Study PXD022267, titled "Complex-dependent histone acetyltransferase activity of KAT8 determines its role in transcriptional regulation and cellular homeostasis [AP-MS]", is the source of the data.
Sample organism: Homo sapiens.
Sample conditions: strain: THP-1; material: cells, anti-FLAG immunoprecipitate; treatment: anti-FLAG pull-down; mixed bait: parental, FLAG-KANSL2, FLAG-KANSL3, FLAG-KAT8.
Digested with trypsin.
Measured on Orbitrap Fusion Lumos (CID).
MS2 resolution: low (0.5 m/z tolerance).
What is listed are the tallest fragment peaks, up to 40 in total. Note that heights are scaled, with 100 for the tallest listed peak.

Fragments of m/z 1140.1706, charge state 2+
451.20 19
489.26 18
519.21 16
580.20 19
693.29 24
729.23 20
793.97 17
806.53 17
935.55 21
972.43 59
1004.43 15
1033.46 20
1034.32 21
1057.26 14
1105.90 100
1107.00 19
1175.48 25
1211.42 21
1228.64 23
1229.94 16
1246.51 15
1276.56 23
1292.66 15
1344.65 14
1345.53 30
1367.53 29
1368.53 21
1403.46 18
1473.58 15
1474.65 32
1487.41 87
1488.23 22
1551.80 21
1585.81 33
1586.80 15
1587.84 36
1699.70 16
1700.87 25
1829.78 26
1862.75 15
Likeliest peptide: [TMTpro]-LTVQEEQIVELIEK[TMTpro], secure
PTMs: a TMTpro tag on the N-terminus and a TMTpro tag on K14
Error: -0.6 ppm
Share of listed intensity explained: 19%
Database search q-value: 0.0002
Protein: Kinesin-like protein KIF11 (KIF11, P52732)
Taxon: Homo sapiens
Neutral mass: 2278.327 Da
Order taken from the database: L1-T2, V3-E6, Q7-V9
Annotated peaks:
451.20 19 = y(1)
489.26 18 = ?
519.21 16 = b(2)
580.20 19 = y(2)
693.29 24 = y(3)
729.23 20 = b(4)-NH3
793.97 17 = ?
806.53 17 = y(4)
935.55 21 = y(5)
972.43 59 = ?
1004.43 15 = b(6)
1033.46 20 = ?
1034.32 21 = ?
1057.26 14 = ?
1105.90 100 = ?
1107.00 19 = ?
1175.48 25 = ?
1211.42 21 = ?
1228.64 23 = ?
1229.94 16 = ?
1246.51 15 = ?
1276.56 23 = ?
1292.66 15 = ?
1344.65 14 = b(9)
1345.53 30 = ?
1367.53 29 = ?
1368.53 21 = ?
1403.46 18 = ?
1473.58 15 = b(10)
1474.65 32 = ?
1487.41 87 = ?
1488.23 22 = ?
1551.80 21 = ?
1585.81 33 = ?
1586.80 15 = b(11)
1587.84 36 = ?
1699.70 16 = ?
1700.87 25 = ?
1829.78 26 = ?
1862.75 15 = ?